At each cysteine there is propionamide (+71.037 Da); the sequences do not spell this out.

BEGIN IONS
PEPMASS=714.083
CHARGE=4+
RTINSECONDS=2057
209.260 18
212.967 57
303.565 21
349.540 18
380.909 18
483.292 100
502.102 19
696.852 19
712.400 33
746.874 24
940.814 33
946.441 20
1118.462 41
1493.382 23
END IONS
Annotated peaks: {"y5": 483.292, "y7": 712.400, "y16-NH3++": 746.874, "b10": 1118.462}
Candidate peptides:
1) DKAEEPM[Oxidation]ATEPEPVGASEDAATQPPAAK: 60%
Precursor neutral mass: 2852.303 Da

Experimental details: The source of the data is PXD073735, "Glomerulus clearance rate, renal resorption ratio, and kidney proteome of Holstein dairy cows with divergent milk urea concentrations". The sample originates from Bos taurus. Conditions of this sample: strain: German Holstein; material: kidney cortex and medulla; medium: total mixed ration, 15% crude protein. Digest: trypsin. The peptides were measured on Q Exactive HF.